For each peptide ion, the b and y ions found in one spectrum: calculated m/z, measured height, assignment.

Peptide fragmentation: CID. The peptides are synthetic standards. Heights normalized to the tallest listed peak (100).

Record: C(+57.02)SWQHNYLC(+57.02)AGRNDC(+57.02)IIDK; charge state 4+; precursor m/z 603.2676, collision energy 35
188.116 1 y3^2
248.070 3 b2
262.140 4 y2
345.175 1 y8^3
350.137 3 b5^2
364.182 1 y9^3
375.224 3 y3
382.186 1 y6^2
387.861 1 y10^3
407.158 7 b6^2
434.149 5 b3
439.208 2 y7^2
441.204 12 y11^3
478.899 6 y12^3
488.308 4 y4
488.690 22 b7^2
517.258 7 y8^2
533.254 6 y13^3
545.232 10 b8^2
545.769 22 y9^2
549.902 5 b13^3
562.208 6 b4
571.268 65 y14^3
581.288 40 y10^2
588.244 10 b14^3
616.954 19 y15^3
625.247 5 b9^2
641.588 3 b15^3
648.339 8 y5
659.640 5 y16^3
660.766 3 b10^2
661.303 100 y11^2
679.282 1 b16^3
689.277 1 b11^2
699.267 5 b5
716.977 7 b17^3
717.845 46 y12^2
721.667 62 y17^3
750.677 17 y18^3
755.319 6 b18^3
763.365 3 y6
767.327 3 b12^2
799.377 26 y13^2
813.310 6 b6
824.349 1 b13^2
856.398 19 y14^2
877.408 1 y7
881.862 2 b14^2
924.928 6 y15^2
961.878 4 b15^2
976.373 6 b7
988.957 1 y16^2
1018.420 5 b16^2
1033.510 1 y8
1089.457 3 b8
1090.531 2 y9
1320.525 1 b10

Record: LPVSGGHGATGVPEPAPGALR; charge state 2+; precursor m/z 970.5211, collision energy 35
288.203 1 y2
310.213 1 b3
359.240 1 y3
397.245 1 b4
416.262 1 y4
454.266 1 b5
467.741 1 b11^2
511.287 1 b6
513.314 13 y5
517.275 1 b12^2
532.298 1 y11^2
584.352 1 y6
618.341 1 y13^2
630.323 1 b14^2
646.852 1 y14^2
648.346 9 b7
681.404 45 y7
705.368 4 b8
715.381 4 y15^2
743.892 2 y16^2
772.402 3 y17^2
776.405 10 b9
791.405 5 b18^2
810.447 2 y8
815.918 19 y18^2
826.923 1 b19^2
865.453 6 y19^2
877.453 8 b10
883.465 1 b20^2
907.500 100 y9
913.979 12 y20^2
934.474 8 b11
1006.568 6 y10
1033.542 61 b12
1063.589 17 y11
1130.595 1 b13
1164.637 19 y12
1235.674 10 y13
1259.638 26 b14
1292.696 28 y14
1356.691 1 b15
1427.728 13 b16
1429.755 5 y15
1486.776 3 y16
1524.781 1 b17
1543.798 3 y17
1581.802 1 b18
1630.830 4 y18
1652.839 2 b19
1729.898 2 y19
1765.923 4 b20

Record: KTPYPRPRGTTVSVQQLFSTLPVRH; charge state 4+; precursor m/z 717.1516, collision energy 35
206.127 1 y3^2
230.150 1 b2
241.482 1 y6^3
245.637 1 b4^2
248.478 1 b6^3
254.653 3 y4^2
270.492 1 y7^3
294.163 2 b5^2
311.195 4 y5^2
312.178 2 y2
327.203 2 b3
332.863 1 b8^3
357.210 3 y9^3
361.719 2 y6^2
372.214 3 b6^2
405.235 4 y7^2
411.246 3 y3
419.235 1 b11^3
452.258 1 b12^3
478.769 6 y8^2
481.269 1 b13^3
490.266 2 b4
508.299 100 y4
514.291 2 b14^3
527.301 5 b9^2
535.311 5 y9^2
537.639 2 y14^3
571.321 4 y15^3
577.825 3 b10^2
587.319 3 b5
599.664 49 b16^3
621.383 23 y5
628.349 17 b11^2
637.358 60 b17^3
676.045 10 y18^3
677.883 12 b12^2
686.381 53 b18^3
708.396 56 y19^3
712.904 1 y12^2
721.399 2 b13^2
722.431 7 y6
743.420 31 b6
756.420 5 y13^2
760.429 4 y20^3
770.933 10 b14^2
786.769 37 b21^3
792.780 4 y21^3
809.463 46 y7
834.963 30 b15^2
840.473 10 b7
847.135 5 y22^3
852.143 7 b23^3
856.478 1 y15^2
879.486 23 y23^3
898.992 58 b16^2
904.177 14 b24^3
935.513 3 y17^2
955.534 57 b17^2
956.531 41 y8
996.574 14 b8
1013.563 2 y18^2
1029.068 20 b18^2
1053.595 1 b9
1069.615 6 y9
1072.584 3 b19^2
1123.108 3 b20^2
1154.643 1 b10
1179.650 10 b21^2
1188.667 1 y21^2
1197.674 2 y10
1228.176 1 b22^2
1255.691 1 b11
1270.198 1 y22^2
1277.711 6 b23^2
1354.759 1 b12
1355.761 1 b24^2

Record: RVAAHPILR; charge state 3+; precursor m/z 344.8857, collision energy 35
144.605 1 y2^2
164.111 1 b3^2
175.119 3 y1
199.629 1 b4^2
201.147 1 y3^2
249.674 100 y4^2
256.177 1 b2
268.159 34 b5^2
288.203 16 y2
316.685 1 b6^2
318.203 3 y5^2
327.214 2 b3
353.722 1 y6^2
373.227 2 b7^2
389.240 1 y7^2
398.251 37 b4
401.287 11 y3
429.769 1 b8^2
438.774 1 y8^2
498.340 48 y4
535.310 37 b5
632.363 1 b6
635.399 1 y5
706.436 1 y6
777.473 1 y7
858.531 1 b8
876.541 1 y8

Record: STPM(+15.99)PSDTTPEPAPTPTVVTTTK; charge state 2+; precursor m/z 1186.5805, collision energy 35
433.175 4 b4
450.256 6 y4
549.324 8 y5
617.260 1 b6
648.393 3 y6
732.287 6 b7
749.440 1 y7
770.417 1 y15^2
833.335 4 b8
846.493 16 y8
878.454 1 y17^2
934.382 24 b9
947.541 3 y9
1031.435 1 b10
1044.594 38 y10
1115.631 3 y11
1160.478 76 b11
1212.683 52 y12
1328.568 14 b13
1425.620 1 b14
1438.779 100 y14
1526.668 11 b15
1539.826 15 y15
1640.874 16 y16
1755.901 3 y17
1823.837 10 b18
1842.933 1 y18
1922.905 22 b19
1939.986 11 y19

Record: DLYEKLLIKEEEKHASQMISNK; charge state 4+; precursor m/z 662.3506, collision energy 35
229.118 4 b2
231.140 1 y4^2
261.156 2 y2
325.163 1 b5^2
339.171 1 y9^3
348.188 6 y3
372.894 1 b9^3
392.182 3 b3
404.205 1 y7^2
415.908 1 b10^3
438.247 1 b7^2
439.724 1 y8^2
458.922 1 b11^3
461.272 5 y4
508.253 21 y9^2
510.912 2 y13^3
521.224 3 b4
544.635 1 b13^3
553.610 10 y14^3
572.301 14 y10^2
590.321 4 b14^3
591.305 4 y15^3
592.312 10 y5
614.000 13 b15^3
629.000 2 y16^3
636.822 5 y11^2
649.319 5 b5
666.694 1 y17^3
685.697 8 b17^3
701.343 6 y12^2
709.393 13 y18^3
720.371 7 y6
729.377 9 b18^3
752.401 39 b12^2
752.407 39 y19^3
762.403 9 b6
765.865 25 y13^2
767.072 14 b19^3
796.082 10 b20^3
806.761 100 y20^3
807.403 56 y7
816.448 17 b13^2
829.912 17 y14^2
875.487 11 b7
878.440 15 y8
884.978 2 b14^2
886.454 8 y15^2
920.496 4 b15^2
942.996 3 y16^2
988.571 9 b8
999.538 6 y17^2
1015.499 6 y9
1028.042 1 b17^2
1063.586 2 y18^2
1093.562 2 b18^2
1116.666 1 b9
1128.107 1 y19^2
1143.594 1 y10
1150.104 1 b19^2
1193.620 1 b20^2
1209.639 1 y20^2
1245.709 1 b10
1272.636 1 y11
1374.751 1 b11
1503.794 1 b12
1530.722 1 y13
1631.889 1 b13
1771.901 1 y15

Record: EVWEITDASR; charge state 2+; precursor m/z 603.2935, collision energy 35
175.119 1 y1
229.118 4 b2
262.151 6 y2
275.135 1 y5^2
333.188 7 y3
396.198 1 y7^2
415.198 4 b3
448.215 28 y4
489.238 41 y8^2
538.772 1 y9^2
544.240 14 b4
549.263 100 y5
657.324 17 b5
662.347 50 y6
758.372 8 b6
791.389 30 y7
873.399 2 b7
944.436 3 b8
977.469 34 y8
1031.468 3 b9
1076.537 1 y9

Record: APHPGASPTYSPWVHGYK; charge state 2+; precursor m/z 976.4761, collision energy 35
306.156 2 b3
310.176 1 y2
367.198 2 y3
403.209 1 b4
460.230 1 b5
504.257 4 y4
531.267 1 b6
533.751 1 b11^2
582.278 1 b12^2
603.325 1 y5
618.299 2 b7
619.304 1 y10^2
667.830 1 y11^2
675.317 1 b13^2
711.346 1 y12^2
715.352 1 b8
724.852 1 b14^2
746.865 1 y13^2
775.375 3 y14^2
789.404 1 y6
793.381 2 b15^2
816.400 1 b9
821.892 3 b16^2
823.902 36 y15^2
886.457 4 y7
892.431 100 y16^2
903.423 8 b17^2
940.958 2 y17^2
979.463 1 b10
1066.495 2 b11
1136.552 1 y9
1163.548 1 b12
1237.600 1 y10
1334.653 10 y11
1349.627 1 b13
1421.685 4 y12
1448.696 4 b14
1492.722 1 y13
1549.743 11 y14
1585.755 1 b15
1642.776 1 b16
1646.796 10 y15
1783.855 1 y16
1805.839 1 b17

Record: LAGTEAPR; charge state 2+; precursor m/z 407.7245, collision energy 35
175.119 1 y1
185.128 31 b2
236.629 1 y4^2
242.150 4 b3
272.172 8 y2
287.153 1 y5^2
315.664 6 y6^2
343.198 28 b4
343.209 28 y3
351.182 2 y7^2
472.240 35 b5
472.251 35 y4
543.277 3 b6
573.299 8 y5
630.321 100 y6
640.330 1 b7
701.358 11 y7

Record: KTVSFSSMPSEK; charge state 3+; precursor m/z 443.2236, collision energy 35
138.581 1 y2^2
147.113 3 y1
208.629 1 b4^2
230.624 20 y4^2
276.155 1 y2
282.163 1 b5^2
296.144 7 y5^2
325.679 19 b6^2
329.218 2 b3
339.660 12 y6^2
363.187 3 y3
369.195 4 b7^2
383.176 21 y7^2
416.250 10 b4
434.715 60 b8^2
456.710 1 y8^2
460.240 100 y4
483.242 1 b9^2
500.226 2 y9^2
526.758 1 b10^2
549.760 6 y10^2
563.319 19 b5
591.279 19 b11^2
591.281 19 y5
600.284 2 y11^2
650.351 9 b6
678.313 18 y6
737.383 11 b7
765.345 3 y7
868.423 6 b8
965.476 1 b9
999.445 1 y9
1052.508 1 b10

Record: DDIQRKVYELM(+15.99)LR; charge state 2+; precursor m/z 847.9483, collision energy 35
288.203 1 y2
344.145 1 b3
428.238 1 b7^2
435.238 1 y3
470.252 1 y7^2
472.204 1 b4
509.769 1 b8^2
534.299 1 y8^2
548.323 9 y4
574.291 1 b9^2
612.350 1 y9^2
628.305 4 b5
630.833 1 b10^2
676.379 1 y10^2
677.365 1 y5
704.350 2 b11^2
732.921 100 y11^2
756.400 3 b6
790.435 68 y12^2
840.428 2 y6
855.468 1 b7
939.497 3 y7
1018.532 2 b8
1067.592 5 y8
1147.574 14 b9
1223.693 1 y9
1260.658 2 b10
1351.751 1 y10
1407.694 1 b11
1464.836 1 y11
1520.778 2 b12
1579.862 1 y12

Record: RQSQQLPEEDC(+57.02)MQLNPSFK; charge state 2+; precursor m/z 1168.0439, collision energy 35
372.199 1 b3
381.213 3 y3
478.266 69 y4
500.258 10 b4
562.765 1 y9^2
592.309 23 y5
620.278 1 y10^2
628.316 29 b5
686.302 2 b11^2
705.393 16 y6
741.400 100 b6
749.321 1 y12^2
751.822 2 b12^2
797.847 1 y13^2
833.452 7 y7
838.453 5 b7
854.389 2 y14^2
872.393 9 b14^2
918.419 1 y15^2
929.415 8 b15^2
964.492 9 y8
967.496 27 b8
977.941 2 b16^2
982.448 1 y16^2
1021.457 5 b17^2
1094.991 11 b18^2
1096.538 40 b9
1124.523 81 y9
1211.565 98 b10
1239.550 23 y10
1368.592 16 y11
1371.596 7 b11
1497.635 2 y12
1502.636 17 b12
1594.688 65 y13
1630.695 24 b13
1707.772 9 y14
1743.779 37 b14
1835.830 1 y15
1857.822 94 b15
1963.889 1 y16

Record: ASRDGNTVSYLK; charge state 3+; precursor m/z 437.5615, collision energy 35
130.602 1 y2^2
147.113 2 y1
158.092 1 b3^2
159.076 1 b2
212.134 1 y3^2
215.606 1 b4^2
244.117 1 b5^2
255.650 1 y4^2
260.197 6 y2
301.138 1 b6^2
305.184 4 y5^2
315.178 1 b3
351.662 10 b7^2
355.708 5 y6^2
401.196 17 b8^2
412.729 1 y7^2
423.260 8 y3
430.204 3 b4
441.240 1 y8^2
444.712 1 b9^2
487.226 2 b5
498.753 1 y9^2
510.292 100 y4
526.244 1 b10^2
576.804 2 y10^2
582.786 3 b11^2
601.269 12 b6
609.361 18 y5
620.320 3 y11^2
702.317 8 b7
710.408 3 y6
801.385 1 b8
824.451 1 y7
881.473 1 y8
888.417 1 b9
1051.480 1 b10

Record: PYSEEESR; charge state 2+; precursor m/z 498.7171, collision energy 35
175.119 8 y1
261.123 21 b2
262.151 15 y2
325.143 1 y5^2
348.155 7 b3
391.194 6 y3
450.191 6 y7^2
477.198 14 b4
520.236 11 y4
606.241 4 b5
649.279 11 y5
735.283 8 b6
736.311 100 y6
822.315 8 b7
899.374 16 y7